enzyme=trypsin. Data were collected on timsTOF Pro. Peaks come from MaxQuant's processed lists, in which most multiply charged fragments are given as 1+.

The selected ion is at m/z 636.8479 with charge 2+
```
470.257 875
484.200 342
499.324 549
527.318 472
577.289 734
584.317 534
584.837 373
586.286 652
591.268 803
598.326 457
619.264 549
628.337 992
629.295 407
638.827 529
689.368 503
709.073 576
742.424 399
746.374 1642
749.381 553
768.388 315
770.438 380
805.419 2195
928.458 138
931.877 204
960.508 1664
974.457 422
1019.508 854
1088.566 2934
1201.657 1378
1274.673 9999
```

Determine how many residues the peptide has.
Peptide length = 11 residues.

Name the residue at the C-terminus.
Arginine (R).

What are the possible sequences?
AIQK[hydroxyisobutyryl]GNTEVAR
Estimated probability: 90%

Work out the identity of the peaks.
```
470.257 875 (?)
484.200 342 (?)
499.324 549 (a4)
527.318 472 (b4)
577.289 734 (?)
584.317 534 (?)
584.837 373 (?)
586.286 652 (?)
591.268 803 (?)
598.326 457 (?)
619.264 549 (?)
628.337 992 (parent-17^2+)
629.295 407 (?)
638.827 529 (?)
689.368 503 (y6)
709.073 576 (?)
742.424 399 (?)
746.374 1642 (y7)
749.381 553 (?)
768.388 315 (?)
770.438 380 (?)
805.419 2195 (?)
928.458 138 (b8)
931.877 204 (?)
960.508 1664 (y8)
974.457 422 (?)
1019.508 854 (?)
1088.566 2934 (y9)
1201.657 1378 (y10)
1274.673 9999 (?)
```

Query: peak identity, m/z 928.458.
Assignment for m/z 928.458: b8, i.e. the first 8 residues (AIQKGNTE), charge 1+.

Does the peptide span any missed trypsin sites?
No site was missed.

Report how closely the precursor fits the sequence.
The m/z calculates to 636.8490, so the error is -1.7 ppm.

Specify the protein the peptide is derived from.
Charged multivesicular body protein 1B2 (Chmp1b2, Q9CQD4), residues 39 to 49.